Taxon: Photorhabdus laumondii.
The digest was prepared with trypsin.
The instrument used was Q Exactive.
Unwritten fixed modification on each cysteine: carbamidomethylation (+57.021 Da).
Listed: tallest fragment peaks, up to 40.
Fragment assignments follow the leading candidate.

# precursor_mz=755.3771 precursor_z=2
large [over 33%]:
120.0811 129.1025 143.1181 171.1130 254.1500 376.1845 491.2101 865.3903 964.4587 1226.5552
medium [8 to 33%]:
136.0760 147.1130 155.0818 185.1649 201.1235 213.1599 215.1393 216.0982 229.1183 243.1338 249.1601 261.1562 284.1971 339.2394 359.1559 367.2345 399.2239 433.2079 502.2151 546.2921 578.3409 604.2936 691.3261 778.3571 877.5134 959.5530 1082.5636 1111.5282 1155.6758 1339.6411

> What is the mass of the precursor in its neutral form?
The calculation (m/z − 1.00728) × 2 returns 1508.740 Da.

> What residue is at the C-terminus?
Asparagine, N.

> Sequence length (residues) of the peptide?
The peptide is 14 residues long.

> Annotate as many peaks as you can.
y2+ +KN: 261.1562
y3+ +D: 376.1845
y4+ +N(deam): 491.2101
y5+ +L: 604.2936
y6+ +S: 691.3261
y7+ +S: 778.3571
y8+ +S: 865.3903
y9+ +V: 964.4587
y10+ +F: 1111.5282
y11+ +D: 1226.5552
y12+ +L: 1339.6411
b2+ +AV: 171.1130
b3+ +L: 284.1971
b4+ +D: 399.2239
b5+ +F: 546.2921
y3-NH3+: 359.1559
a2+: 143.1181
internal VL-CO: 185.1649
internal SL: 201.1235
internal VL: 213.1599
internal LD: 229.1183
imm(F): 120.0811

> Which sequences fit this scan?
{"AVLDFVSSSLN(deam)DKN": "near certain, 98%"}